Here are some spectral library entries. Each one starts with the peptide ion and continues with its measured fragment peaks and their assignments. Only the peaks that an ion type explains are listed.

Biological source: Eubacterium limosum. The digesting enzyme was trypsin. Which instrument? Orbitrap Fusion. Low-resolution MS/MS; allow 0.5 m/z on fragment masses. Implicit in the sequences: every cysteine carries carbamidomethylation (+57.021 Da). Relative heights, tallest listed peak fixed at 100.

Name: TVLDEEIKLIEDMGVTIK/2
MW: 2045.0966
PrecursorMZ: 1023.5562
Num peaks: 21
361.13 16 y3
648.45 56 y6
649.39 23 y6 M+1
669.43 26 b6-H2O
763.50 57 y7
809.53 17 y14^2+
867.19 32 y15^2+
892.39 77 y8
893.44 18 y8 M+1
1005.55 100 y9
1006.51 31 y9 M+1
1014.72 21 prec-H2O^2+
1041.59 46 b9
1118.59 51 y10
1154.60 23 b10
1246.61 53 y11
1247.65 14 y11 M+1
1359.76 24 y12
1380.59 15 b12-H2O
1398.64 48 b12
1586.67 15 b14
Conf.: 0.99

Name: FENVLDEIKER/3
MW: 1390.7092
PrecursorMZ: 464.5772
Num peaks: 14
249.11 22 a2
273.23 4 y4^2+
277.15 20 b2
391.21 3 b3
395.44 4 y6^2+
451.82 18 y7^2+
458.79 10 prec-H2O^3+
490.26 3 b4
501.57 16 y8^2+
558.36 100 y9^2+
623.06 27 y10^2+
789.42 1 y6
902.48 2 y7
903.49 1 y7 M+1
Conf.: 0.99

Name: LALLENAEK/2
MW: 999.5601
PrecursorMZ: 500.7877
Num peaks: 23
157.10 16 a2
185.17 39 b2
276.27 4 y2
298.23 26 b3
383.39 13 a4
408.84 46 y7^2+
411.36 21 b4
412.40 5 b4 M+1
461.21 12 y4
462.31 3 y4 M+1
491.57 42 prec-H2O^2+
522.40 4 b5-H2O
540.40 7 b5
590.33 51 y5
591.26 19 y5 M+1
703.42 57 y6
704.38 23 y6 M+1
816.49 100 y7
817.48 54 y7 M+1
854.63 9 b8
855.44 5 b8 M+1
887.53 12 y8
888.52 6 y8 M+1
Conf.: 0.99

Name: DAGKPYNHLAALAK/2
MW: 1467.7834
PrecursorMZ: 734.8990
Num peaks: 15
354.33 7 b4-H2O
402.27 7 y4
451.37 5 b5-H2O
469.37 10 b5
473.40 18 y5
586.63 13 y6
632.48 11 b6
661.95 5 b13^2+
677.58 41 y13^2+
996.57 13 b9
997.54 5 b9 M+1
1067.66 7 b10
1097.80 100 y10
1098.69 28 y10 M+1
1251.67 7 b12
Conf.: 0.99